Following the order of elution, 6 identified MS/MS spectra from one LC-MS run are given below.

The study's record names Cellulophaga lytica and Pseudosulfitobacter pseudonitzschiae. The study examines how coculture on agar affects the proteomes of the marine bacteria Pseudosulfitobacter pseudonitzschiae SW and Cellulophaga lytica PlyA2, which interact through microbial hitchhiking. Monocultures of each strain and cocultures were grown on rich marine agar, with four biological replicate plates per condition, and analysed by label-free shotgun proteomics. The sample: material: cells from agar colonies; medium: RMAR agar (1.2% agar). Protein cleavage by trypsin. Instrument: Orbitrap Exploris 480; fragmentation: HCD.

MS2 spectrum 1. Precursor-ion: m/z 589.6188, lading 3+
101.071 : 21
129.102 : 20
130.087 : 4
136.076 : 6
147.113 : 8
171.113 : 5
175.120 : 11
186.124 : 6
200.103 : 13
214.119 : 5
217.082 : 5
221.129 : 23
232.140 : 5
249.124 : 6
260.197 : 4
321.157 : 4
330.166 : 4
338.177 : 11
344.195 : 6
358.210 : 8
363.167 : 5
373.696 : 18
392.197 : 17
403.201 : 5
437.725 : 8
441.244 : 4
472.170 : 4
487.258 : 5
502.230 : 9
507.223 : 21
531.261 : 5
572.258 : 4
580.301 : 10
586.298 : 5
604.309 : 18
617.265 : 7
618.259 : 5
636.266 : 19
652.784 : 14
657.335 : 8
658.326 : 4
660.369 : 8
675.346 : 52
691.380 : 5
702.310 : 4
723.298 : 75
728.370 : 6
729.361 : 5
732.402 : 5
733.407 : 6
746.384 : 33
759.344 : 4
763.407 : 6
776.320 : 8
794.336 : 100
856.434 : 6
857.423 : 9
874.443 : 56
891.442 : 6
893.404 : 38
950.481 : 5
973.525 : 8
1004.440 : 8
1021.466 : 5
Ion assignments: 101.071 imm Q, 129.102 y1-H2O+, 130.087 y1-NH3+, 136.076 imm Y, 147.113 y1+, 171.113 internal VA, 200.103 internal AQ, 217.082 internal SE, 221.129 b4++, 338.177 b6++, 344.195 b3+, 373.696 b7++, 392.197 y3+, 403.201 internal PYAA, 437.725 b8++, 441.244 b4+, 487.258 b9++, 502.230 y9-H2O++, 507.223 y4+, 586.298 b5-H2O+, 604.309 b5+, 618.259 y5-H2O+, 636.266 y5+, 657.335 b6-H2O+, 658.326 b6-NH3+, 675.346 b6+, 723.298 y6+, 728.370 b7-H2O+, 729.361 b7-NH3+, 746.384 b7+, 776.320 y7-H2O+, 794.336 y7+, 856.434 b8-H2O+, 857.423 b8-NH3+, 874.443 b8+, 893.404 y8+, 1004.440 y9-NH3+, 1021.466 y9+
Best candidate: KNTPYAAQVASEDC[+71.0371]AK
Estimated probability: 0.90
Protein match: Small ribosomal subunit protein uS11 (rpsK, F0RF16); Taxon: Cellulophaga lytica

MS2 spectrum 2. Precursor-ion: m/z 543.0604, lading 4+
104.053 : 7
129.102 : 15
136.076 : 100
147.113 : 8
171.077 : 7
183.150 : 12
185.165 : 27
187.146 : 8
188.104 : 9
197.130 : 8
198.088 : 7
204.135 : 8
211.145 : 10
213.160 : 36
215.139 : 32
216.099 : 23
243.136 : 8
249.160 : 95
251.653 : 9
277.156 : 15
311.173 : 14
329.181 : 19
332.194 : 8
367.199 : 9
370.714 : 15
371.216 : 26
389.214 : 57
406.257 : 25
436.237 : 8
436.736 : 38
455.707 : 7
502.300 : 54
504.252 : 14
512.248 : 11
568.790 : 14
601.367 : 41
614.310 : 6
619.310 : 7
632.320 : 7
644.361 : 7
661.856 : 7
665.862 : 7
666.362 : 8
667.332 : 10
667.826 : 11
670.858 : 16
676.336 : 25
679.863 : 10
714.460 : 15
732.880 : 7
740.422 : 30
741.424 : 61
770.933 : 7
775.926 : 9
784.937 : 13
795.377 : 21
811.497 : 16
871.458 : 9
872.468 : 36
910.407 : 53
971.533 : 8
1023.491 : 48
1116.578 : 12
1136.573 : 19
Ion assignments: 129.102 y1-H2O+, 147.113 y1+, 215.139 a2+, 243.136 b2+, 251.653 y5++, 332.194 y3+, 389.214 y4+, 406.257 y8++, 502.300 y5+, 601.367 y6+, 614.310 b12-H2O++, 670.858 b13-H2O++, 679.863 b13++, 714.460 y7+, 775.926 b15-H2O++, 784.937 b15++, 811.497 y8+
Best candidate: EIDGGKEKISTSLPLVIGGQK
Estimated probability: 0.90
Mods: none; Formula: C95H165N25O32; Calculated monoisotopic mass: 2168.2052 Da; Mass error: +3.3 ppm; Share of listed intensity explained: 27%; Bonds covered: 8 of 20; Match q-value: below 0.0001; Protein match: Electron transfer flavoprotein subunit beta (Celly_1955, F0RD76); Taxon: Cellulophaga lytica
Likely also present: YINTLIDYQHYGK (3+, m/z 543.28): 204.135 y2+, 277.156 b2+, 367.199 y3+, 632.320 y5+, 795.377 y6+, 910.407 y7+, 1023.491 y8+, 1136.573 y9+

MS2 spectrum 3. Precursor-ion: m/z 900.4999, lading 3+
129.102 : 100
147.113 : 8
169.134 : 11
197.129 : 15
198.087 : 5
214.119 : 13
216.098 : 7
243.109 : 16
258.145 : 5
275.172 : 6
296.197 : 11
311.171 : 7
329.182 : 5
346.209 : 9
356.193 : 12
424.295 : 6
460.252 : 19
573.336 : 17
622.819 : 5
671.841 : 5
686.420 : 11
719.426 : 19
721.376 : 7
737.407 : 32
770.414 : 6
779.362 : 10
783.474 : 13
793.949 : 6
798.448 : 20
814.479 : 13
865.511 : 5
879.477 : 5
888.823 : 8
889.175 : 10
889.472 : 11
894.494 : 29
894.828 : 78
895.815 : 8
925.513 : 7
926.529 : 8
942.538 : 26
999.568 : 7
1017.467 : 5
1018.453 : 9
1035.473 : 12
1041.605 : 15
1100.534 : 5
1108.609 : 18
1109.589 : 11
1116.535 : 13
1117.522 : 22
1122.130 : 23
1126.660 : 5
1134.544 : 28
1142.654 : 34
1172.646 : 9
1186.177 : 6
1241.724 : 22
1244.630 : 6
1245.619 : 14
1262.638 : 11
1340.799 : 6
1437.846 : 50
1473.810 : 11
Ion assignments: 129.102 y1-H2O+, 147.113 y1+, 169.134 internal PV-CO, 197.129 internal PV, 243.109 b2+, 258.145 y2-NH3+, 275.172 y2+, 296.197 internal PVV, 329.182 y3-NH3+, 346.209 y3+, 356.193 b3+, 424.295 internal VKPV, 460.252 y4+, 573.336 y5+, 622.819 b11-H2O++, 671.841 b12-NH3++, 686.420 y6+, 719.426 y13++, 721.376 b13-NH3++, 770.414 b14-H2O++, 783.474 y14++, 814.479 y7+, 879.477 b16++, 894.494 prec-H2O+++, 894.828 prec-NH3+++, 925.513 y8-NH3+, 942.538 y8+, 1017.467 b9-H2O+, 1018.453 b9-NH3+, 1035.473 b9+, 1041.605 y9+, 1108.609 y20++, 1116.535 b10-H2O+, 1117.522 b10-NH3+, 1134.544 b10+, 1142.654 y10+, 1172.646 y21++, 1241.724 y11+, 1244.630 b11-H2O+, 1245.619 b11-NH3+, 1262.638 b11+, 1340.799 y12+, 1437.846 y13+
Best candidate: QNLKGSYDEVKPVVTVQQILNAQK
Estimated probability: 0.99
Mods: none; Formula: C119H199N33O38; Calculated monoisotopic mass: 2698.4654 Da; Mass error: +4.6 ppm; Share of listed intensity explained: 77%; Bonds covered: 18 of 23; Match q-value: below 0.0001; Protein match: ATPase associated with various cellular activities AAA_3 (Celly_1139, F0RFL9); Taxon: Cellulophaga lytica

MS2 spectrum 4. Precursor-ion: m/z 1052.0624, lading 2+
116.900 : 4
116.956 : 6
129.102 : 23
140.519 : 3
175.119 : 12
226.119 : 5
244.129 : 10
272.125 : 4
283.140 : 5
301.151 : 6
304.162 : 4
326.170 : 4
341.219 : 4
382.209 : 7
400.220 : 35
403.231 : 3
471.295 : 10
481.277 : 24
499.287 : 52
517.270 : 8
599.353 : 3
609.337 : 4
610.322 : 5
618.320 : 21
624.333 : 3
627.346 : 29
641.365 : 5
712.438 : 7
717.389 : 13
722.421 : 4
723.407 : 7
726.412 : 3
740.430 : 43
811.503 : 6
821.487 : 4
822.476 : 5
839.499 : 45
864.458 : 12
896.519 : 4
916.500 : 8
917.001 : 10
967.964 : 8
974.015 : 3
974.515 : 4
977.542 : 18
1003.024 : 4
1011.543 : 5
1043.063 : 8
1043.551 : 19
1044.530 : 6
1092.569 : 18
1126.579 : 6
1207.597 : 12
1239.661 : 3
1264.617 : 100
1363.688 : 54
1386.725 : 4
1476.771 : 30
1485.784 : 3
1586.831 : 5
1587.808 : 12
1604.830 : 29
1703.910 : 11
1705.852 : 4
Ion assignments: 129.102 a2+, 175.119 y1+, 244.129 a3+, 272.125 b3+, 301.151 internal GDK, 304.162 y2+, 341.219 internal VQL, 382.209 b4-H2O+, 400.220 b4+, 403.231 y3+, 471.295 a5+, 481.277 b5-H2O+, 499.287 b5+, 517.270 y4+, 599.353 a6+, 609.337 b6-H2O+, 610.322 b6-NH3+, 618.320 y5+, 627.346 b6+, 712.438 a7+, 717.389 y6+, 722.421 b7-H2O+, 723.407 b7-NH3+, 740.430 b7+, 811.503 a8+, 821.487 b8-H2O+, 822.476 b8-NH3+, 839.499 b8+, 864.458 y7+, 896.519 b9+, 916.500 y16++, 917.001 y16++ 13C, 974.015 y17++, 974.515 y17++ 13C, 977.542 y8+, 1011.543 b10+, 1043.551 prec-NH3++, 1092.569 y9+, 1126.579 b11+, 1207.597 y10+, 1239.661 b12+, 1264.617 y11+, 1363.688 y12+, 1386.725 b13+, 1476.771 y13+, 1485.784 b14+, 1586.831 b15+, 1587.808 y14-NH3+, 1604.830 y14+, 1703.910 y15+
Best candidate: VGDKVQLVGDDLFVTNVER
Estimated probability: 0.99
Mods: none; Formula: C92H151N25O31; Calculated monoisotopic mass: 2102.1008 Da; Mass error: +4.5 ppm; Share of listed intensity explained: 92%; Bonds covered: 17 of 18; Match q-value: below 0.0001; Protein match: Enolase (eno, F0RF21); Taxon: Cellulophaga lytica

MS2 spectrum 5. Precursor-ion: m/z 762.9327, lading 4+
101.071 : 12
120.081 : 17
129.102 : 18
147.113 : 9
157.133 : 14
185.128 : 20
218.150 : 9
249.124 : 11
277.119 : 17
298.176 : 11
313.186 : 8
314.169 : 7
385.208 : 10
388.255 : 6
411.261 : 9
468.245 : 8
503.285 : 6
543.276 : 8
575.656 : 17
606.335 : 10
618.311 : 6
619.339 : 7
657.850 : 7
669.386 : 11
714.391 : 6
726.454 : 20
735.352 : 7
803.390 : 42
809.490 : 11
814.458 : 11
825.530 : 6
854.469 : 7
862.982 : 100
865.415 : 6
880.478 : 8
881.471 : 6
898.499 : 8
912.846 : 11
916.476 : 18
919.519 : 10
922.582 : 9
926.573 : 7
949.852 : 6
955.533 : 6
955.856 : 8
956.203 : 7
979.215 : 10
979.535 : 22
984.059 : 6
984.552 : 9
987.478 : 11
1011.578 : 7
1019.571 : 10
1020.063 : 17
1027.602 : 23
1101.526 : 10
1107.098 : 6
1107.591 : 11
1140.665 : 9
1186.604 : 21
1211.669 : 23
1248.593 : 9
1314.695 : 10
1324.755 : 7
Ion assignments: 101.071 imm Q, 129.102 y1-H2O+, 147.113 y1+, 157.133 a2+, 185.128 b2+, 218.150 y2+, 298.176 internal LPS, 313.186 b3+, 388.255 y4+, 411.261 internal LPSL, 503.285 y5+, 543.276 b5+, 575.656 y17+++, 606.335 b11++, 618.311 y6+, 657.850 y13++, 714.391 y14++, 803.390 y8+, 814.458 y16++, 854.469 y17-NH3++, 862.982 y17++, 880.478 b8-H2O+, 881.471 b8-NH3+, 898.499 b8+, 912.846 y26+++, 916.476 y9+, 919.519 y18++, 955.533 y27+++, 979.215 y28+++, 984.059 y19++, 1011.578 b9+, 1019.571 y20++, 1186.604 y12+, 1211.669 b11+, 1314.695 y13+, 1324.755 b12+
Best candidate: IAQTEINKLAELPSLIKGNVIGQDDAVAK
Estimated probability: 0.99
Mods: none; Formula: C134H230N36O44; Calculated monoisotopic mass: 3047.6867 Da; Mass error: +4.9 ppm; Share of listed intensity explained: 62%; Bonds covered: 20 of 28; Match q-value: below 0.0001; Protein match: ATPase AAA-2 domain protein (Celly_2413, F0RHG4); Taxon: Cellulophaga lytica
Likely also present: ALEALTTVPAQILGK (2+, m/z 762.96): 314.169 b3+, 385.208 b4+, 726.454 y7+, 926.573 y9+

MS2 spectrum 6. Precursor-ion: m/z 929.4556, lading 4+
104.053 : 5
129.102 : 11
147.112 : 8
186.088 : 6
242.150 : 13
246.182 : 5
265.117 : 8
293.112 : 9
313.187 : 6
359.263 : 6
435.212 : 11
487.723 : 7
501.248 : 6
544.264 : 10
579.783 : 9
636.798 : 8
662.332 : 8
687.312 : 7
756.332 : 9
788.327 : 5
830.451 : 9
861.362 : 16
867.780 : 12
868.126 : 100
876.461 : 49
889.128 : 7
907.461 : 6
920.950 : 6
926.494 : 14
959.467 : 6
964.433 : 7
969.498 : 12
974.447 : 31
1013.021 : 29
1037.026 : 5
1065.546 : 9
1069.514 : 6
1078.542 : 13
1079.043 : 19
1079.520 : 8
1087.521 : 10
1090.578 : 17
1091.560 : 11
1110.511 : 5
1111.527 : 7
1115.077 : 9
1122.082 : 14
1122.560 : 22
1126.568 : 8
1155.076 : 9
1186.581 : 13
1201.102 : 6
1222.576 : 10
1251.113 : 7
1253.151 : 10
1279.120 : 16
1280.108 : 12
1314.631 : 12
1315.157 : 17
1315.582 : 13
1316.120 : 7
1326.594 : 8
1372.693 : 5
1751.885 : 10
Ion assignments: 104.053 imm M, 129.102 y1-H2O+, 147.112 y1+, 186.088 internal AGG, 242.150 b2+, 246.182 y2+, 313.187 b3+, 359.263 y3+, 501.248 b5+, 662.332 internal PMTGFK, 687.312 b7+, 861.362 b8+, 876.461 y15++, 969.498 y17++, 974.447 b9+, 1013.021 y18++, 1069.514 b10-H2O+, 1078.542 y19++, 1079.043 y19++ 13C, 1087.521 b10+, 1090.578 y9+, 1186.581 y21++, 1279.120 y24++, 1314.631 y25++, 1751.885 y15+
Best candidate: IQAGMADC[+71.0371]IIAGGAESMSSVPMTGFKPELNYDIVK
Estimated probability: 0.90
Protein match: Acetyl-CoA acetyltransferase (Celly_2544, F0RIL7); Taxon: Cellulophaga lytica